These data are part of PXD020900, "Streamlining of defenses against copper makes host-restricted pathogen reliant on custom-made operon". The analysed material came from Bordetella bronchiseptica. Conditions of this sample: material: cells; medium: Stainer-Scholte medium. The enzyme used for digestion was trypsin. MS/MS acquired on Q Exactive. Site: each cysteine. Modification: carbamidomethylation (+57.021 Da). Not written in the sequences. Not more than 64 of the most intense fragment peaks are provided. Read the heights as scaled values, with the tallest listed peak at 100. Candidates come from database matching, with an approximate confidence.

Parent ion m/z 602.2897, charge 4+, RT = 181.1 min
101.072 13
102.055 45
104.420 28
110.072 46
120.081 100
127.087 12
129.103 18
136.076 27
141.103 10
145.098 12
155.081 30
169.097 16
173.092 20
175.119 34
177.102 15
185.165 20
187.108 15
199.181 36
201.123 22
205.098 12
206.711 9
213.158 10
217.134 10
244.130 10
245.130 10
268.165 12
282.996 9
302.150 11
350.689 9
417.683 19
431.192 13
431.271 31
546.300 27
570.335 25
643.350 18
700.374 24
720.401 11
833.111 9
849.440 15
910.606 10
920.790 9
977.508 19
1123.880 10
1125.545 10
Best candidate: FPGFETYIHGLADEEGPDGAKR (0.90)
PTMs: none; Bonds covered: 7 of 21
Assignments:
m/z 175.119: y1
m/z 431.271: y4
m/z 546.300: y5
m/z 643.350: y6
m/z 700.374: y7
m/z 350.689: y7^2
m/z 245.130: b2
m/z 302.150: b3
m/z 217.134: a2
m/z 431.192: internal-PGFE
m/z 102.055: immonium E
m/z 110.072: immonium H
m/z 120.081: immonium F
m/z 136.076: immonium Y